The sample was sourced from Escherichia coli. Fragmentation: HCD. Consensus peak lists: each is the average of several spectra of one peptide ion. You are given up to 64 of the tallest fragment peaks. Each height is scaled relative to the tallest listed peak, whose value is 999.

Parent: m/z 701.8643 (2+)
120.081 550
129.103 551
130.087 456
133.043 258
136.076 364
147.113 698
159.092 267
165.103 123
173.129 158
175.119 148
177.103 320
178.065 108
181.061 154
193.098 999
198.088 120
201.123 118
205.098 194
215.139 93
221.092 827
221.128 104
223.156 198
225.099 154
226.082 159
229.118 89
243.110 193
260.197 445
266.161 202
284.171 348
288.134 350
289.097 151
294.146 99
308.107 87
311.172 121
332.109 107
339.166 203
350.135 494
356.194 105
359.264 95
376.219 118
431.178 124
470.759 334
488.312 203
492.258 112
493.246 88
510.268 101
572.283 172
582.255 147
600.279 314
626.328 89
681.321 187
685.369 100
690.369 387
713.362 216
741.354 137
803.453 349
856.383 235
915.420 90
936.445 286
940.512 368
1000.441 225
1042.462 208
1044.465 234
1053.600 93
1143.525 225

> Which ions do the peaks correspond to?
147.11 = y1+ +K, 260.20 = y2+ +L, 359.26 = y3+ +V, 488.31 = y4+ +E, 690.37 = y6+ +SD, 803.45 = y7+ +I, 940.51 = y8+ +H, 470.76 = y8++, 1053.60 = y9+ +I, 221.09 = b2+ +GY, 350.14 = b3+ +E, 600.28 = b5+ +IH, 713.36 = b6+ +I, 915.42 = b8+ +SD, 1044.47 = b9+ +E, 1143.53 = b10+ +V, 129.10 = y1-H2O+, 130.09 = y1-NH3+, 193.10 = a2+, 572.28 = a5+, 685.37 = a6+, 173.13 = int(IS-CO), 201.12 = int(IS), 229.12 = int(EV), 332.11 = int(SDE), 431.18 = int(SDEV), 136.08 = Imm-Y

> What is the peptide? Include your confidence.
GYEIHISDEVLK 99%

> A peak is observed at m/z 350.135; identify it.
The ion observed at m/z 350.135 is b3+. It represents the first 3 residues (GYE), charge 1+.

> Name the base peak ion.
Ion a2+ is the peak at m/z 193.098: the first 2 residues (GY), charge 1+, minus CO.

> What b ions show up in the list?
b2, b3, b5, b6, b8, b9 and b10.